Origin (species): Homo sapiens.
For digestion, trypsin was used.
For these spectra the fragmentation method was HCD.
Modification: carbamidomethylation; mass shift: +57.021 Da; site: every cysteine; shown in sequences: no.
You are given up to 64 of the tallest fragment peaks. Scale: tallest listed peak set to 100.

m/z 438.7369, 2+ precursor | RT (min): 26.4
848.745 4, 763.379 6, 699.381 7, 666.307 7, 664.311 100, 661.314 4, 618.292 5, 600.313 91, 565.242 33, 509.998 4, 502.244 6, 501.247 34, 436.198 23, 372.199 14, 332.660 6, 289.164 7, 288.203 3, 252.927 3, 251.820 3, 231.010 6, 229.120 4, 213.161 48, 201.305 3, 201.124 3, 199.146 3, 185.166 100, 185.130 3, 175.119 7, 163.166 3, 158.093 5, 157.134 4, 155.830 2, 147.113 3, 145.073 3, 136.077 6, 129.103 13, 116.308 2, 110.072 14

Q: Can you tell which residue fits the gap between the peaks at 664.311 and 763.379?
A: Peak-to-peak difference 99.068; matches valine (V), residue mass 99.068.

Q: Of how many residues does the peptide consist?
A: Residue count: 8.

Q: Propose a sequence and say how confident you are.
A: LVVEM(+15.99)GGR
How sure: secure

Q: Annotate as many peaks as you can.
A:
* 185.166 = a2
* 664.311 = y6
* 600.313 = y6-CH4SO
* 213.161 = b2
* 501.247 = y5-CH4SO
* 565.242 = y5
* 436.198 = y4
* 372.199 = y4-CH4SO
* 289.164 = y3
* 175.119 = y1
* 699.381 = y7-CH4SO
* 332.660 = y6(2+)
* 763.379 = y7
* 158.093 = y1-NH3
* 229.120 = internal-VE
* 199.146 = internal-VV
* 201.124 = internal-VE-CO

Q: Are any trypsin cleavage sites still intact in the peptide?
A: No missed sites.

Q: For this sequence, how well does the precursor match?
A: By calculation the m/z is 438.7340, which means an error of +6.6 ppm.

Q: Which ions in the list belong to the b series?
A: b2.

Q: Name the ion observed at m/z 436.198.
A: The annotation at m/z 436.198 is y4, which stands for the last 4 residues (MGGR), charge 1+.